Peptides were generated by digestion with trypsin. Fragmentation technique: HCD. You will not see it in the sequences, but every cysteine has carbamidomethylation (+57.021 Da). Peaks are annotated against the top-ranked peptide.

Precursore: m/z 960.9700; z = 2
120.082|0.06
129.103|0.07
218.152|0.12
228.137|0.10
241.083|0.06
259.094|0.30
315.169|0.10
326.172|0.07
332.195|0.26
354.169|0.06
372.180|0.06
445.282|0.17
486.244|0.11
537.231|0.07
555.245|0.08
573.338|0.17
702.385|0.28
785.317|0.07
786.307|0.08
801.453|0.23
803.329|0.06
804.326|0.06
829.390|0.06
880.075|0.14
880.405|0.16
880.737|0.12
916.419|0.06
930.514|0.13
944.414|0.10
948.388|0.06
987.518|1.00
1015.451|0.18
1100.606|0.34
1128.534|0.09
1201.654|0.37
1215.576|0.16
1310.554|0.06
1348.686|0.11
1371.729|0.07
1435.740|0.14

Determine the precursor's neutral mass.
1919.925 Da, the result of (m/z minus 1.00728) times 2.

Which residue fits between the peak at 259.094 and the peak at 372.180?
The step is 113.086; leucine or isoleucine (L/I) has residue mass 113.084 and matches it.

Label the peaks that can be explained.
218.15 [y2 +AK] | 332.20 [y3 +N] | 445.28 [y4 +L] | 573.34 [y5 +Q] | 702.39 [y6 +E] | 801.45 [y7 +V] | 987.52 [y9 +GE] | 1100.61 [y10 +L] | 1201.65 [y11 +T] | 1348.69 [y12 +M[+15.9949]] | 259.09 [b2 +EE] | 372.18 [b3 +L] | 129.10 [y1-H2O] | 315.17 [y3-NH3] | 1371.73 [y13-CH4SO] | 241.08 [b2-H2O] | 354.17 [b3-H2O] | 555.25 [b5-H2O] | 803.33 [b7-H2O] | 916.42 [b8-H2O] | 228.14 [int. LN]

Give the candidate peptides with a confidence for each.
{"EELNSM[+15.9949]TLGEVEQLNAK": 0.99}

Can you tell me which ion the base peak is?
m/z 987.518 corresponds to y9, i.e. the last 9 residues (GEVEQLNAK), charge 1+.

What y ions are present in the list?
y2, y3, y4, y5, y6, y7, y9, y10, y11 and y12.

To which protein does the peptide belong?
Protein EURL homolog (EURL, Q9NYK6), residues 220 to 236.

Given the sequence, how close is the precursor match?
Error +5.6 ppm vs. calculated m/z 960.9646.